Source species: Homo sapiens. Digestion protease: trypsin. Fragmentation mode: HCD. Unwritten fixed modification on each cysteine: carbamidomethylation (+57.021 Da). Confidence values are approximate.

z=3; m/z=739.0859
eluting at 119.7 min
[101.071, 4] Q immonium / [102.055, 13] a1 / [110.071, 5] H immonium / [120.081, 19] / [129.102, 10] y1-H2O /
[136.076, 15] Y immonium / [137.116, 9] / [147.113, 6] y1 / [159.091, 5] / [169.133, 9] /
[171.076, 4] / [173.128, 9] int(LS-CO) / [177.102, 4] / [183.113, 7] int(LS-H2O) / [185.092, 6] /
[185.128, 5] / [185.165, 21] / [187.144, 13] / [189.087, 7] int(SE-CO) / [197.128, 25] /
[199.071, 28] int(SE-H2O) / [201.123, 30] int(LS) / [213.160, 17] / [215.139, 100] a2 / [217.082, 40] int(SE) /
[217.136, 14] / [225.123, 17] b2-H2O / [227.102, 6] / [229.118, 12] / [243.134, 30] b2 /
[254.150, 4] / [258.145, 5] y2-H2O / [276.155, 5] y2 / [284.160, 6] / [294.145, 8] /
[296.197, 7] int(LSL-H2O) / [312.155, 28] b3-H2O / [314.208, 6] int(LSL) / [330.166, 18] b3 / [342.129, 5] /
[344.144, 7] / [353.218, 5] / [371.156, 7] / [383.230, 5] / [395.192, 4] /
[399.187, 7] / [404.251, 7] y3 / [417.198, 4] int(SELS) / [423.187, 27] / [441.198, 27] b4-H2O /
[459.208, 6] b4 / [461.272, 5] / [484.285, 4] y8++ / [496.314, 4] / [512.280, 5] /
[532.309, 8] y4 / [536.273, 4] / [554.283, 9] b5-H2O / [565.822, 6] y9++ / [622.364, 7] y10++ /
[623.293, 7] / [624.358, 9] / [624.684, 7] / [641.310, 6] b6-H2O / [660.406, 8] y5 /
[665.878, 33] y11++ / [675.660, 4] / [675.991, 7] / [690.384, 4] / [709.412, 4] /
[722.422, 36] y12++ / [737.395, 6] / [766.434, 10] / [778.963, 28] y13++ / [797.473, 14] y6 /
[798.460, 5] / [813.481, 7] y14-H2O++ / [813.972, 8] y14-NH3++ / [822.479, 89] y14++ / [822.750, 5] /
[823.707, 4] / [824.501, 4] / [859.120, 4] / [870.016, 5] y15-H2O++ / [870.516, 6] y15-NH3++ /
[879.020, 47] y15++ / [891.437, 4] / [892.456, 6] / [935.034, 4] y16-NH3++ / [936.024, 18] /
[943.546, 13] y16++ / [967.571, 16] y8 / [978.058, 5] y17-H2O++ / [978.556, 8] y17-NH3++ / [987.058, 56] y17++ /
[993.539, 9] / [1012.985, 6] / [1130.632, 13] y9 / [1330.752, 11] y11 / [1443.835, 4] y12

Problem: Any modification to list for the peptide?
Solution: No modifications to list.

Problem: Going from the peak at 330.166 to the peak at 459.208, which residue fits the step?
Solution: Spacing 129.042 -> glutamate (E), residue mass 129.043.

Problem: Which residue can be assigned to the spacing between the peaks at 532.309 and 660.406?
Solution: Taking the difference yields 128.097, in agreement with lysine (K), residue mass 128.095.

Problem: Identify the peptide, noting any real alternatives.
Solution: ELSELSLLSLYGIHKQKEK
Conf.: 99%

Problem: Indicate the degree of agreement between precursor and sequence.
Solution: Calculated m/z 739.0826 implies an error of +4.5 ppm.

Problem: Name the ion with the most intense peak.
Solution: The peak at m/z 215.139 comes from a2, that is, the first 2 residues (EL), charge 1+, minus CO.